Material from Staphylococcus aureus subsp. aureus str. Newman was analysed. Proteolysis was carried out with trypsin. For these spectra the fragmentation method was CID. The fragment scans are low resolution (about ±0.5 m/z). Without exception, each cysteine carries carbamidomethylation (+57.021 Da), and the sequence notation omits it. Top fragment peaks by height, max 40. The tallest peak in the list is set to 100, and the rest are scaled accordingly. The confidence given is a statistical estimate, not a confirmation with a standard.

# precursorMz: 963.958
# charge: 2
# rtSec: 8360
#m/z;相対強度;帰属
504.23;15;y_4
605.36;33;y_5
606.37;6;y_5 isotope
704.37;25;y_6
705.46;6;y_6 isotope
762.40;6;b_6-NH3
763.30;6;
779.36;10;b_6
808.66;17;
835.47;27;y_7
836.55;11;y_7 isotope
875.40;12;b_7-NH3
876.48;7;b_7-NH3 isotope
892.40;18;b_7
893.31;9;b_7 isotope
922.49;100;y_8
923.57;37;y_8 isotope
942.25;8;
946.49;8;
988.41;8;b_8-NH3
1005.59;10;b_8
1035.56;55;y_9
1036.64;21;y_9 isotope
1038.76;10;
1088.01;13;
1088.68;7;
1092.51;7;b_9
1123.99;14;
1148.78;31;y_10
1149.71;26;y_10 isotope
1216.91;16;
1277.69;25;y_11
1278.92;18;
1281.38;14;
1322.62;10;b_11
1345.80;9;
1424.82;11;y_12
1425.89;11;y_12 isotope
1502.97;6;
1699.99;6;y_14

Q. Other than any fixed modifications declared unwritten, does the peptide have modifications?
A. Yes - a heavy SILAC label on K16.

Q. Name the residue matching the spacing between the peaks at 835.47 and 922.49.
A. Observed difference: 87.02. Matching residue: serine (S). Residue mass: 87.03.

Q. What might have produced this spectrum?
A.
  INDCFELLSMVTYADK[Label:13C(6)15N(2)] (prob. 0.99)

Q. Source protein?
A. Transcriptional regulator SarA (sarA, A6QES8), residues 6 to 21.

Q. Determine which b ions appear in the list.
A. b6, b7, b8, b9 and b11.

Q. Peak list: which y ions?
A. y4, y5, y6, y7, y8, y9, y10, y11, y12 and y14.

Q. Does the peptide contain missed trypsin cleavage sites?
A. No missed cleavages.